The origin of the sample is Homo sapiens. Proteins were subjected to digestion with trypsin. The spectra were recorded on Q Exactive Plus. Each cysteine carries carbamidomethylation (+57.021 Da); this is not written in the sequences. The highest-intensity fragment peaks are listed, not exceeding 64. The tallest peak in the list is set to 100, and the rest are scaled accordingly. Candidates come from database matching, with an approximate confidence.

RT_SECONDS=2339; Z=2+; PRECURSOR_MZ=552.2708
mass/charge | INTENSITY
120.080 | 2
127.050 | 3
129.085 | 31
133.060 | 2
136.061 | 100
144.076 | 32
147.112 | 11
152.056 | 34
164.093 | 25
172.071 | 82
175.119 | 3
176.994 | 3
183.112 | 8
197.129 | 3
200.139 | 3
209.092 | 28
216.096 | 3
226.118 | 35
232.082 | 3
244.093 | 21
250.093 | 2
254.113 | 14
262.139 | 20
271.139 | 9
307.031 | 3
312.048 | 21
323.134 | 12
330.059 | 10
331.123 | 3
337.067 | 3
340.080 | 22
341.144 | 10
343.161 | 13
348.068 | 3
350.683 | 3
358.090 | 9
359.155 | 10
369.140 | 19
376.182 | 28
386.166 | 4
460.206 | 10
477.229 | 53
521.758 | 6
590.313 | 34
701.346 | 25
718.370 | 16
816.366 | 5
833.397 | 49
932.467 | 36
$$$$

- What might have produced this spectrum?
  1. [Carbamyl]-QVDQLTNDK | 0.85

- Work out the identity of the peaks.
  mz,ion
144.076,a1
147.112,y1
172.071,b1
216.096,TN internal
244.093,DQ internal
254.113,b2-NH3
262.139,y2
271.139,b2
331.123,TND internal
343.161,VDQ internal
350.683,y6-H2O^2+
359.155,y3-NH3
369.140,b3-NH3
376.182,y3
386.166,b3
460.206,y4-NH3
477.229,y4
590.313,y5
701.346,y6-NH3
718.370,y6
816.366,y7-NH3
833.397,y7
932.467,y8

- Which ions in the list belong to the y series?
  y1, y2, y3, y4, y5, y6, y7 and y8.

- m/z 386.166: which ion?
  m/z 386.166 = b3; the first 3 residues (QVD), charge 1+.

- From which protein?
  Vimentin (VIM, P08670), residues 160 to 168.

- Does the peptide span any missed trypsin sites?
  No missed cleavages.